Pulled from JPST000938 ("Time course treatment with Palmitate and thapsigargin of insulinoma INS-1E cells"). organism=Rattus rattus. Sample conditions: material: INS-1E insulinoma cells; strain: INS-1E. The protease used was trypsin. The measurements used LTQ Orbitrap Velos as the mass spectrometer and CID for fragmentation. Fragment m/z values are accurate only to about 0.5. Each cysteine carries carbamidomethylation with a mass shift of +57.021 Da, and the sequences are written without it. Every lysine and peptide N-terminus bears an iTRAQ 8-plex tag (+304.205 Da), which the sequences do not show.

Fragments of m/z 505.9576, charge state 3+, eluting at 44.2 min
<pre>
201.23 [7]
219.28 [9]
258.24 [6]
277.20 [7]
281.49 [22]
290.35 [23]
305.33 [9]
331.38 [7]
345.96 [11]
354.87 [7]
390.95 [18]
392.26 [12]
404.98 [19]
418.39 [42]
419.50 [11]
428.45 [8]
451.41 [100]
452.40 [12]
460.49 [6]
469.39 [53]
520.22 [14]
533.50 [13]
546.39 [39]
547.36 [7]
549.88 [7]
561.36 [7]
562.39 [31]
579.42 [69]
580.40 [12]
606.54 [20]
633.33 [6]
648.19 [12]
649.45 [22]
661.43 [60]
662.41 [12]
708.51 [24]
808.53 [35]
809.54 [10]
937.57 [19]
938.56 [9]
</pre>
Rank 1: LQDFEQK (0.99)
Modifications: only the fixed ones
Molecular formula: C54[13C]14H110N16[15N]2O20
Calculated mass: 1514.8554 Da
Precursor mass error: -2.9 ppm
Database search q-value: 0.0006
Source protein: Ezrin (Ezr, P31977)
Neutral mass: 1514.851 Da
Fragment annotation: 290.35 y2++; 331.38 b3++; 354.87 y3++; 404.98 b4++; 418.39 b1; 419.50 b1 iso1; 428.45 y4++; 451.41 y1; 452.40 y1 iso1; 460.49 b5-H2O++; 469.39 b5++; 533.50 b6++; 546.39 b2; 547.36 b2 iso1; 549.88 y6++; 561.36 y2-H2O; 562.39 y2-NH3; 579.42 y2; 580.40 y2 iso1; 633.33 a3; 661.43 b3; 662.41 b3 iso1; 708.51 y3; 808.53 b4; 809.54 b4 iso1; 937.57 b5; 938.56 b5 iso1